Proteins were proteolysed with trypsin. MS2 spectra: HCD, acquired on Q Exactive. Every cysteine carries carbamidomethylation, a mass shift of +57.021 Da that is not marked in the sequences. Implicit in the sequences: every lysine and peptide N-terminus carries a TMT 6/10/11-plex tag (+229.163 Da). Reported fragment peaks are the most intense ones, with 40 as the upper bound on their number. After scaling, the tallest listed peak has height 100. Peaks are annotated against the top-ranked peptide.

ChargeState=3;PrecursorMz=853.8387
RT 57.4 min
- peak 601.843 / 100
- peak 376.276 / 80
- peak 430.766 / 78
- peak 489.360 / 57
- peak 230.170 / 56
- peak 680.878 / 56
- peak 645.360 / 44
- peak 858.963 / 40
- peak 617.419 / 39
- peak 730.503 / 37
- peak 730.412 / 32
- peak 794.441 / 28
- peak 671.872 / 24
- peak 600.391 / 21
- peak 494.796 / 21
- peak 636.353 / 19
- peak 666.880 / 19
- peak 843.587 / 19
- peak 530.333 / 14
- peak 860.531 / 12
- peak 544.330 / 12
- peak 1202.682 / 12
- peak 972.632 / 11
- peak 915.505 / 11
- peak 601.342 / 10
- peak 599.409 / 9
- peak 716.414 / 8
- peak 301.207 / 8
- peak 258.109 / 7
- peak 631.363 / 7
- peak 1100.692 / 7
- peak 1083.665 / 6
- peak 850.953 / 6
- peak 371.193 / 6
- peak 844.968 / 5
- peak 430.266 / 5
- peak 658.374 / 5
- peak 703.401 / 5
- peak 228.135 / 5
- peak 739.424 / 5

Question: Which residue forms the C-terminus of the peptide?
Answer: Lysine (K).

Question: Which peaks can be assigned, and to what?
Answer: 376.276 -> y1 +K | 489.360 -> y2 +L | 617.419 -> y3 +Q | 730.503 -> y4 +L | 843.587 -> y5 +L | 972.632 -> y6 +E | 1100.692 -> y7 +Q | 301.207 -> b1 +A | 860.531 -> b4 +SKD | 430.766 -> b4^2+ | 494.796 -> b5^2+ +Q | 544.330 -> b6^2+ +V | 1202.682 -> b7 +D | 601.843 -> b7^2+ | 645.360 -> b8^2+ +S | 680.878 -> b9^2+ +A | 730.412 -> b10^2+ +V | 794.441 -> b11^2+ +Q | 858.963 -> b12^2+ +E | 915.505 -> b13^2+ +L | 599.409 -> y3-H2O | 1083.665 -> y7-NH3 | 636.353 -> b8-H2O^2+ | 671.872 -> b9-H2O^2+ | 228.135 -> int QV | 258.109 -> int QE | 371.193 -> int QEL | 230.170 -> cleaved tag

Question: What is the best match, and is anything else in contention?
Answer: ASKDQVDSAVQELLQLK
Estimated confidence: 0.99

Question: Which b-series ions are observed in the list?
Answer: b1, b4, b5, b6, b7, b8, b9, b10, b11, b12 and b13.

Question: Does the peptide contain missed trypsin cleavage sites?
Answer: No cut occurred after K3, so the count is 1.

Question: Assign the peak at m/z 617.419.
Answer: m/z 617.419 is assigned as y3, that is, the last 3 residues (QLK), charge 1+.

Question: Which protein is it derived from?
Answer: Bifunctional glutamate/proline--tRNA ligase (Eprs1, Q8CGC7), residues 923 to 939.